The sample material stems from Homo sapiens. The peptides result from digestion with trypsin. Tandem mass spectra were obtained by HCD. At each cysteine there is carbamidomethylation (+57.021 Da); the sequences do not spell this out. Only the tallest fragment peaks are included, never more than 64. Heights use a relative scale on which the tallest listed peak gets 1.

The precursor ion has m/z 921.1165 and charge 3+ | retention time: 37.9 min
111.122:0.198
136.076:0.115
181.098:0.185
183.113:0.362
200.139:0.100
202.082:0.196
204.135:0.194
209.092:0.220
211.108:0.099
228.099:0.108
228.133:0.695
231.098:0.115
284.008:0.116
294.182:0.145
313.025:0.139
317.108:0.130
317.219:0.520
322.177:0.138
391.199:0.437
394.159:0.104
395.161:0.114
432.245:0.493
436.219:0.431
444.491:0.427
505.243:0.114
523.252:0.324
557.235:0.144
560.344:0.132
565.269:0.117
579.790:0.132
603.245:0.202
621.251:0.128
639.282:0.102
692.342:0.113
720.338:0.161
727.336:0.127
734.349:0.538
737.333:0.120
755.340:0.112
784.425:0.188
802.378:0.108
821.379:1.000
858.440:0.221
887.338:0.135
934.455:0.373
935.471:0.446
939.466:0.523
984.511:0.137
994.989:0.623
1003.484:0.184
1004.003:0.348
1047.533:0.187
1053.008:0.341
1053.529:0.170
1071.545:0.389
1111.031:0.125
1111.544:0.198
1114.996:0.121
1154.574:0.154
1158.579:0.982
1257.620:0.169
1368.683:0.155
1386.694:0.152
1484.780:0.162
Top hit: EPLNSDVQYTEVQVSSAESHKDLGK via the M+1 peak [65%] / EPLNSDVQ[+0.9840]YTEVQVSSAESHKDLGK [20%]
Source protein: Platelet endothelial cell adhesion molecule (PECAM1, P16284)
Location: 682-706
Neutral mass: 2760.328 Da (M+1 peak)
Matched peaks under the best match:
ion	m/z
y2	204.135
y3	317.219
y4	432.245
y5	560.344
y7	784.425
y9	984.511
y10	1071.545
y11	1158.579
y11++	579.790
y14	1484.780
y17++	939.466
y18++	1003.484
y10-H2O	1053.529
y13-NH3	1368.683
y18-NH3++	994.989
b2-H2O	209.092
b3-H2O	322.177
b4-H2O	436.219
b5-H2O	523.252
int. LN-CO	200.139
int. NS	202.082
int. LN	228.133
int. TE	231.098
int. NSD	317.108
int. VQY	391.199
int. YTE	394.159
Imm-Y	136.076